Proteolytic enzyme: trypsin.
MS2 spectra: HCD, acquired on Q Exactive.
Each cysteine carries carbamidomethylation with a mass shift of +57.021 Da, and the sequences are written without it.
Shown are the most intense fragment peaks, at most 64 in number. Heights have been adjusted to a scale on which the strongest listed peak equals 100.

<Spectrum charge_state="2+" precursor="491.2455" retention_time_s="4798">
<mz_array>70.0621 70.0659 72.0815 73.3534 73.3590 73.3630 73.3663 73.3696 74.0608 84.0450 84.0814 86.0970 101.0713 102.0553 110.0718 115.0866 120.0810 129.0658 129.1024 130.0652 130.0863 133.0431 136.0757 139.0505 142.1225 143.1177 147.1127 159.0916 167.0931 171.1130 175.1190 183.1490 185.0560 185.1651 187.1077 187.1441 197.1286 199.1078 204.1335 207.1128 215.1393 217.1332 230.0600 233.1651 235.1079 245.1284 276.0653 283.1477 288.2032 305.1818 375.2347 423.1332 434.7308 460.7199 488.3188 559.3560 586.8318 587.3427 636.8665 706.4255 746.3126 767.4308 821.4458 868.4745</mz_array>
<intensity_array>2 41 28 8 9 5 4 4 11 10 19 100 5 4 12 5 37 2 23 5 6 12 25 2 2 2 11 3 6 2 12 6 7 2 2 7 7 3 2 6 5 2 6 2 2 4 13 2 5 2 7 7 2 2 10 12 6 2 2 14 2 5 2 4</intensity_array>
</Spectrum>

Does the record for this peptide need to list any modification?
No.

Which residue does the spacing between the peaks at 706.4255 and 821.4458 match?
Here the gap is 115.0203, a match for aspartate (D) with its residue mass of 115.0269.

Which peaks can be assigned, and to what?
175.12 [y1 +R], 288.20 [y2 +I], 375.23 [y3 +S], 488.32 [y4 +L], 559.36 [y5 +A], 706.43 [y6 +F], 821.45 [y7 +D], 276.07 [b2 +CD], 423.13 [b3 +F], 133.04 [a1], 86.10 [imm. L/I], 120.08 [imm. F]

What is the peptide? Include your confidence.
CDFALSIR [99%]

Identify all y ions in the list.
y1, y2, y3, y4, y5, y6 and y7.

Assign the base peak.
The annotation at m/z 86.0970 is imm. L/I, which stands for the immonium ion of leucine or isoleucine.

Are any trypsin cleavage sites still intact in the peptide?
None were missed.

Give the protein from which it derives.
Complement component C3 (NvC3-1, B9X080), residues 1373 to 1380.